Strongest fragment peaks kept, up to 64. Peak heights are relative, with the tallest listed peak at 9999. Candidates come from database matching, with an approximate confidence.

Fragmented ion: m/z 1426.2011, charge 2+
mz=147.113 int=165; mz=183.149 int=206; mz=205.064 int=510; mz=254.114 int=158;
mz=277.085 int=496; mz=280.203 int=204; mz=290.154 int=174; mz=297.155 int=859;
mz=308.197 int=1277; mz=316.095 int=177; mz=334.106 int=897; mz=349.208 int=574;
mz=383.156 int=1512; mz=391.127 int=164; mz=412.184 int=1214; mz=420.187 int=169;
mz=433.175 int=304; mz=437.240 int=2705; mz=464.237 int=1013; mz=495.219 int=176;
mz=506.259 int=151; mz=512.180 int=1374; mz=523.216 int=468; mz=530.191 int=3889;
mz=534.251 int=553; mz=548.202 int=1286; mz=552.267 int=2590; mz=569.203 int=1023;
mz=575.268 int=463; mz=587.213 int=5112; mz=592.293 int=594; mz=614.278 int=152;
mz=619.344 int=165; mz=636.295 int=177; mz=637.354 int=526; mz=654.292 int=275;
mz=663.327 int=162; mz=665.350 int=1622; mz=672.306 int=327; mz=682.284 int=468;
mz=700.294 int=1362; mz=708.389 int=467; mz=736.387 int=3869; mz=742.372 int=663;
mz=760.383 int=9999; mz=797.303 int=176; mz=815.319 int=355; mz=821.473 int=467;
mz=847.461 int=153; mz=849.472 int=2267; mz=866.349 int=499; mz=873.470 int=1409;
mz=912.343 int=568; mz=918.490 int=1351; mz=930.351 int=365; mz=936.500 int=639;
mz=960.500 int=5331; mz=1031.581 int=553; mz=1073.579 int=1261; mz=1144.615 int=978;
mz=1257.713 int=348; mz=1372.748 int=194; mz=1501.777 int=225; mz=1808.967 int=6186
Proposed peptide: VN(-17.03)GEM(+15.99)GLDDLPPIEDLAISLPAQDTTK
Posterior probability: 70%
Next best: none found
Precursor neutral mass: 2850.388 Da
Fragment ions:
y7	760.383
y17	1808.967
y9	960.500
b6	587.213
b5	530.191
internal PPIE	437.240
internal PPIED	552.267
internal PPIEDL	665.350
b4	383.156
y8	873.470
b5-H2O	512.180
b7	700.294
internal LPP	308.197
y10	1073.579
internal PAQD	412.184
b6-H2O	569.203
y4	464.237
y11	1144.615
internal GEM(+15.99)	334.106
internal PAQ	297.155
y7-H2O	742.372
y5	592.293
y3	349.208
b9-H2O	912.343
internal M(+15.99)G	205.064
b9-CH4SO	866.349
internal EM(+15.99)	277.085
b6-CH4SO	523.216
b7-H2O	682.284
y5-NH3	575.268
b9	930.351
b8	815.319
y12	1257.713
a7	672.306
internal M(+15.99)GLD	433.175
y14	1501.777
y13	1372.748
b7-CH4SO	636.295
internal GEM(+15.99)-H2O	316.095
b8-H2O	797.303
y1	147.113
internal GEM(+15.99)G	391.127
y6	663.327
b3	254.114
y16-H2O 2+	847.461
internal PAQDTT	614.278

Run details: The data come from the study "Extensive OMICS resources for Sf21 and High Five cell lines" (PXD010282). The study covers Spodoptera frugiperda and Trichoplusia ni. Recorded for this sample: strain: Sf21; material: cells; extract: tryptic peptides, high pH reversed-phase prefractionated; method: MaxQuant Andromeda peak list, HCD FTMS. The sample was digested using trypsin. Note that fragments of known charge are reported as if singly charged.